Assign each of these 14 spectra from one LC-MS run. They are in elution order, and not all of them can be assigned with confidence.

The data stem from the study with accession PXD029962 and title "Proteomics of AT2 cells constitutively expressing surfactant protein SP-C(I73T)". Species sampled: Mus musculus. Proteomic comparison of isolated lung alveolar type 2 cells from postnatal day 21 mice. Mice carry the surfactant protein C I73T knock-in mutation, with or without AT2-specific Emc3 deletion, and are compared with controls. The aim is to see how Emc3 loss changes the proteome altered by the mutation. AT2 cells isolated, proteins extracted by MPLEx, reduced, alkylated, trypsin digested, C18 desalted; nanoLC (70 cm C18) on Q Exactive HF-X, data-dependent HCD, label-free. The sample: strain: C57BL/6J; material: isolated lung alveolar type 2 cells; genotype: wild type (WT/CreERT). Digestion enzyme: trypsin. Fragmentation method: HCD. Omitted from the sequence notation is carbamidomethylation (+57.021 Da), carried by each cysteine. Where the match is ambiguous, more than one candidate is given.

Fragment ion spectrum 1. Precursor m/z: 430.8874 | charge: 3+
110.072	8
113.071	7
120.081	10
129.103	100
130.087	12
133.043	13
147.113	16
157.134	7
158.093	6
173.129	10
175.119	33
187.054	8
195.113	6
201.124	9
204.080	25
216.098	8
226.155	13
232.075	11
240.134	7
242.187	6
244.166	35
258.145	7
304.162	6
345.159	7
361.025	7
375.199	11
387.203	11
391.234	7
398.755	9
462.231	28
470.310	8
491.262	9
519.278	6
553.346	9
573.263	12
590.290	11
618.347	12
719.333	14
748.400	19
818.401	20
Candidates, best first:
1. CAIKVEQSAER [near certain]
Precursor mass error: +0.5 ppm | Backbone bonds with an ion: 9 of 10 | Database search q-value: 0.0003
Matched peaks: 175.119 [y1], 304.162 [y2], 375.199 [y3], 462.231 [y4], 590.290 [y5], 719.333 [y6], 818.401 [y7], 232.075 [b2], 345.159 [b3], 158.093 [y1-NH3], 573.263 [y5-NH3], 133.043 [a1], 204.080 [a2]

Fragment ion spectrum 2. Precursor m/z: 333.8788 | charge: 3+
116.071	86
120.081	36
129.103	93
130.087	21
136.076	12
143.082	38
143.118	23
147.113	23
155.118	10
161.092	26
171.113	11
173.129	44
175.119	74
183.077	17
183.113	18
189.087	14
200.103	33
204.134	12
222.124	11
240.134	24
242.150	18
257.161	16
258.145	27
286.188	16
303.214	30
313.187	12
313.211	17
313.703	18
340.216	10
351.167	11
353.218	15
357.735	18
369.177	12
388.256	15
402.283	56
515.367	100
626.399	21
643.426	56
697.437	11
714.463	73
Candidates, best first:
1. QKELLLQK [very likely]
Precursor mass error: +2.1 ppm | Backbone bonds with an ion: 3 of 7 | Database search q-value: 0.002
Matched peaks: 147.113 [y1], 388.256 [y3], 257.161 [b2], 129.103 [y1-H2O], 130.087 [y1-NH3], 258.145 [y2-NH3], 240.134 [b2-NH3], 120.081 [b2-H2O²⁺], 369.177 [b3-NH3]

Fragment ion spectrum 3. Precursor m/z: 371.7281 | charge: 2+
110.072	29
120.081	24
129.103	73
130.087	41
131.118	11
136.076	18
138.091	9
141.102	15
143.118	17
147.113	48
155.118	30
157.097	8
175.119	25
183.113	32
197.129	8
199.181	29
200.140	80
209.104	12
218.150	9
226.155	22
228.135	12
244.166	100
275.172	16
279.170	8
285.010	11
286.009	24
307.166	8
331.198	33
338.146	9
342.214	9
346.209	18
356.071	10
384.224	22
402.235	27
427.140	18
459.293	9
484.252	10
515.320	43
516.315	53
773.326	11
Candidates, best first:
1. NLLASPK [near certain]
Precursor mass error: +4.2 ppm | Backbone bonds with an ion: 5 of 6 | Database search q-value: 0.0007 | Organism: Mus musculus
Matched peaks: 147.113 [y1], 244.166 [y2], 331.198 [y3], 402.235 [y4], 515.320 [y5], 228.135 [b2], 129.103 [y1-H2O], 130.087 [y1-NH3], 226.155 [y2-H2O], 384.224 [y4-H2O], 200.140 [a2]

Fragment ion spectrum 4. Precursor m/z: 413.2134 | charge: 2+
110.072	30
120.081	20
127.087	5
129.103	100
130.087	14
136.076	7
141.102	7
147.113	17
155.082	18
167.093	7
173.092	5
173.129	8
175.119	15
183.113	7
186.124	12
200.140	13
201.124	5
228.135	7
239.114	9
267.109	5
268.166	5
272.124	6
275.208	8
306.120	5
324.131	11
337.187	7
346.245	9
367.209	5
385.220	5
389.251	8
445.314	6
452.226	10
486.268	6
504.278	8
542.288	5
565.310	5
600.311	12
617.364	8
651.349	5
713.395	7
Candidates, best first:
1. SSFDTLR [very likely]
Precursor mass error: +11.4 ppm | Backbone bonds with an ion: 4 of 6 | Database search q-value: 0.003 | Organism: Mus musculus
Matched peaks: 175.119 [y1], 389.251 [y3], 504.278 [y4], 651.349 [y5], 486.268 [y4-H2O], 120.081 [imm(F)]
Further peaks fit a co-eluting peptide: IKGEHPGLSIGDVAKK (4+, m/z 412.99): 147.113 [y1], 275.208 [y2], 346.245 [y3], 445.314 [y4], 565.310 [b5], 617.364 [y6]

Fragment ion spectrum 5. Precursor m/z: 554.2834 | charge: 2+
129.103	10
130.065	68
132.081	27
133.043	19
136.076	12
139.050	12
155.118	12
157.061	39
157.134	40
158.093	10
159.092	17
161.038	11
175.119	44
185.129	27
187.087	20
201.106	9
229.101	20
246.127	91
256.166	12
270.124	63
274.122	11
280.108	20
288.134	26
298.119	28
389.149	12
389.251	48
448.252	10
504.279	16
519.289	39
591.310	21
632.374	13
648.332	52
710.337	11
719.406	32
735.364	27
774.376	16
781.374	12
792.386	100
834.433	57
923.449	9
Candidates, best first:
1. CLDSIAATTR [very likely]
Precursor mass error: +11.9 ppm | Backbone bonds with an ion: 6 of 9 | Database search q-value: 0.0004 | Organism: Mus musculus
Matched peaks: 175.119 [y1], 448.252 [y4], 519.289 [y5], 632.374 [y6], 719.406 [y7], 834.433 [y8], 274.122 [b2], 389.149 [b3], 158.093 [y1-NH3], 133.043 [a1], 246.127 [a2], 256.166 [internal IAA]

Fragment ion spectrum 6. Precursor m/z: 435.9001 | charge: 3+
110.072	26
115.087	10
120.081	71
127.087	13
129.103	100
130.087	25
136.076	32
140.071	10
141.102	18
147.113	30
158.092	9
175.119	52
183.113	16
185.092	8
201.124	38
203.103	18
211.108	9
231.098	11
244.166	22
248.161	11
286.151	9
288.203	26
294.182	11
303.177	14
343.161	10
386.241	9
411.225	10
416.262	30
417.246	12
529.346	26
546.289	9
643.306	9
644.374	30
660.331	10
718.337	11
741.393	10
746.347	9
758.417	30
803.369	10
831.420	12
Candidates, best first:
1. SKLGPYNEELR [near certain]
Precursor mass error: +4.6 ppm | Backbone bonds with an ion: 6 of 10 | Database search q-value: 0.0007 | Organism: Mus musculus
Matched peaks: 175.119 [y1], 288.203 [y2], 417.246 [y3], 546.289 [y4], 660.331 [y5], 386.241 [b4], 158.092 [y1-NH3], 643.306 [y5-NH3], 136.076 [imm(Y)]
Further peaks fit a co-eluting peptide: LNDLIQR (2+, m/z 436.25): 303.177 [y2], 343.161 [b3], 416.262 [y3], 529.346 [y4], 644.374 [y5], 758.417 [y6]

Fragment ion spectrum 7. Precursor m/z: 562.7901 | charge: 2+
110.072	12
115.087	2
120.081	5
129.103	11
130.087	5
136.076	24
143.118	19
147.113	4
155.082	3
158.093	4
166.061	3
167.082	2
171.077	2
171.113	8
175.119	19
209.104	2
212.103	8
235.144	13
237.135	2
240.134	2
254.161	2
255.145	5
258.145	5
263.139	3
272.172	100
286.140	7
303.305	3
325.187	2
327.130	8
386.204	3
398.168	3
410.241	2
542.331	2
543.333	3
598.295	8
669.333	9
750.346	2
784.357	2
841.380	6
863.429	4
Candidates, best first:
1. GLLGDAPNDPR [near certain]
Precursor mass error: +3.1 ppm | Backbone bonds with an ion: 7 of 10 | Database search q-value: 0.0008
Matched peaks: 175.119 [y1], 272.172 [y2], 598.295 [y5], 669.333 [y6], 784.357 [y7], 841.380 [y8], 171.113 [b2], 158.093 [y1-NH3], 254.161 [y2-H2O], 255.145 [y2-NH3], 143.118 [a2], 212.103 [internal PN], 286.140 [internal LGD], 327.130 [internal PND], 398.168 [internal DAPN]

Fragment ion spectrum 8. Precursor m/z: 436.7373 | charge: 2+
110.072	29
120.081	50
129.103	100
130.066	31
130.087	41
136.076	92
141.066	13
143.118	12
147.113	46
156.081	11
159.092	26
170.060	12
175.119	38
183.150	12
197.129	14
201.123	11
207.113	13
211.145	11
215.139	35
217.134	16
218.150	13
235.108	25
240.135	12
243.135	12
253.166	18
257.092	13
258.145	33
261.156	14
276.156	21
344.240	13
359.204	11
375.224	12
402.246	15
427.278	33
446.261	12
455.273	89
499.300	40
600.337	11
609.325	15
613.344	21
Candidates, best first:
1. ELMPAVGR [very likely]
Precursor mass error: +1.7 ppm | Backbone bonds with an ion: 4 of 7 | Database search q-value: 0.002 | Organism: Mus musculus
Matched peaks: 175.119 [y1], 402.246 [y4], 499.300 [y5], 243.135 [b2], 215.139 [a2]
Further peaks fit a co-eluting peptide: LRGQPFYAVEK (3+, m/z 436.58): 147.113 [y1], 276.156 [y2], 375.224 [y3], 446.261 [y4], 455.273 [b4], 609.325 [y5]

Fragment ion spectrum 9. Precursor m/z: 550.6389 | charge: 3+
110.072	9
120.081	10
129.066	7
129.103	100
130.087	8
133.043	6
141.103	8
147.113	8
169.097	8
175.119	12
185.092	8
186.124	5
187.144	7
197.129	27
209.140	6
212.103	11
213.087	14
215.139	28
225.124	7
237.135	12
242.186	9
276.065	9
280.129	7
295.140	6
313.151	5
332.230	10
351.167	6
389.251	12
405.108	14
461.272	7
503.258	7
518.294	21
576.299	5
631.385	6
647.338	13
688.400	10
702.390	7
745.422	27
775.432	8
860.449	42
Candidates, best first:
1. VHVLEQELAKAEGAR [very likely]
Precursor mass error: +3.1 ppm | Backbone bonds with an ion: 4 of 14 | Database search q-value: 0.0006 | Organism: Mus musculus
Matched peaks: 175.119 [y1], 503.258 [y5], 702.390 [y7], 237.135 [b2], 209.140 [a2], 110.072 [imm(H)]

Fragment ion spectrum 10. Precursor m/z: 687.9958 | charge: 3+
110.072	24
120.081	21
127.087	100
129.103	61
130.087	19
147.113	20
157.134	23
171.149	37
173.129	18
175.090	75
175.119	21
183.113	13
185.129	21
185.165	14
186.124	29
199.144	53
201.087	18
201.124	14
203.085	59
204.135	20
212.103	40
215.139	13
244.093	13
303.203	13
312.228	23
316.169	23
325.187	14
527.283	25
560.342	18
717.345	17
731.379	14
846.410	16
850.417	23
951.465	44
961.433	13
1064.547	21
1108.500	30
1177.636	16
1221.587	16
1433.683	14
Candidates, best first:
1. AMLAENPNLFDDRENKGQ [very likely]
Precursor mass error: +3.4 ppm | Backbone bonds with an ion: 7 of 17 | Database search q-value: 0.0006 | Organism: Mus musculus
Matched peaks: 731.379 [y6], 846.410 [y7], 961.433 [y8], 1108.500 [y9], 1221.587 [y10], 203.085 [b2], 316.169 [b3], 175.090 [a2], 325.187 [internal PNL], 120.081 [imm(F)]

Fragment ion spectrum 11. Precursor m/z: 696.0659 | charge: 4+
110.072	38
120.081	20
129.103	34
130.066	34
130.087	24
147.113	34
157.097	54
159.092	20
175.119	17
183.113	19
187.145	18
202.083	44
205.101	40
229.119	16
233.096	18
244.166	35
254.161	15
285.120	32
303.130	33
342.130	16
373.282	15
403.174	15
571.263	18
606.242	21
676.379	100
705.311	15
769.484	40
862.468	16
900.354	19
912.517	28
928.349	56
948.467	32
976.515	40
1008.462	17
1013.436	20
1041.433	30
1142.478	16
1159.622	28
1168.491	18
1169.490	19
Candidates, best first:
1. EGPHPAWSQQVTSAHCGCDPSGLFR [toss-up]
Matched peaks: 175.119 [y1], 676.379 [y6], 1008.462 [y9], 1168.491 [y10], 403.174 [b4-H2O], 571.263 [b6-H2O], 110.072 [imm(H)], 120.081 [imm(F)], 159.092 [imm(W)], 1169.490 [y10 isotope]

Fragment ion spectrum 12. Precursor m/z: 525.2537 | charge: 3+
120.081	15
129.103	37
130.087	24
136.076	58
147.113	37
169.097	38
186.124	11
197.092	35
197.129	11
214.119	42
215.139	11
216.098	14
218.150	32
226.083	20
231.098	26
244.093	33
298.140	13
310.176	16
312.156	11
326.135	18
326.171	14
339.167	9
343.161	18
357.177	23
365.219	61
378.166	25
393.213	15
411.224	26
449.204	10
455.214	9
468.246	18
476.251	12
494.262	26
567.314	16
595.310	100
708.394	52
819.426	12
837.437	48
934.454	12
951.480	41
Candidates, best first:
1. QDILDDSGYVSAYK [very likely]
Precursor mass error: +5.4 ppm | Backbone bonds with an ion: 6 of 13 | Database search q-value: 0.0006 | Organism: Mus musculus
Matched peaks: 147.113 [y1], 310.176 [y2], 468.246 [y4], 567.314 [y5], 244.093 [b2], 357.177 [b3], 129.103 [y1-H2O], 130.087 [y1-NH3], 226.083 [b2-H2O], 339.167 [b3-H2O], 216.098 [a2], 136.076 [imm(Y)]

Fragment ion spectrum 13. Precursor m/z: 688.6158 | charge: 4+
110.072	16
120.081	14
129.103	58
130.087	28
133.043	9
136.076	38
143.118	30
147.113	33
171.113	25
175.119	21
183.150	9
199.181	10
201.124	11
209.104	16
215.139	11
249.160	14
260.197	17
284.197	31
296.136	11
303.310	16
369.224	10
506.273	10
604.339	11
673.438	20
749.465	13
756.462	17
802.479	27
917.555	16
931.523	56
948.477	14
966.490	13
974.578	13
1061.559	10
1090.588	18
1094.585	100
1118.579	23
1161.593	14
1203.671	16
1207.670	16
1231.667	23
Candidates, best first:
1. AHSPILNTEGTVIGTVTSGCPSPSLKK [toss-up]
Matched peaks: 147.113 [y1], 756.462 [y7], 1161.593 [y11], 209.104 [b2], 296.136 [b3], 506.273 [b5], 129.103 [y1-H2O], 130.087 [y1-NH3], 110.072 [imm(H)], 133.043 [imm(C(cam))]

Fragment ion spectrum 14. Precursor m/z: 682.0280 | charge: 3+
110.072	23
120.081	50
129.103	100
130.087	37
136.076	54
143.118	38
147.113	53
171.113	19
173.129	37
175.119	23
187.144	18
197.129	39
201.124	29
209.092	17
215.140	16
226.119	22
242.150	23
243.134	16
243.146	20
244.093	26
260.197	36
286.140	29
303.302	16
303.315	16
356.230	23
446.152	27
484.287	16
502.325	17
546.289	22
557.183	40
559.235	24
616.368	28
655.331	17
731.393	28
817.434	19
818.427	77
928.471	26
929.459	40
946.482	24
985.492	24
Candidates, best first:
1. NKIQSELDGLQSDNEILK [near certain]
Precursor mass error: +6.7 ppm | Backbone bonds with an ion: 13 of 17 | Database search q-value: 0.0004 | Organism: Mus musculus
Matched peaks: 147.113 [y1], 260.197 [y2], 187.144 [y3²⁺], 502.325 [y4], 616.368 [y5], 731.393 [y6], 818.427 [y7], 946.482 [y8], 243.146 [b2], 356.230 [b3], 484.287 [b4], 928.471 [b8], 985.492 [b9], 129.103 [y1-H2O], 130.087 [y1-NH3], 929.459 [y8-NH3], 226.119 [b2-NH3], 143.118 [internal GL-CO], 171.113 [internal GL], 215.140 [internal EL-CO], 242.150 [internal IQ], 243.134 [internal EL], 244.093 [internal NE], 286.140 [internal LDG], 446.152 [internal SDNE]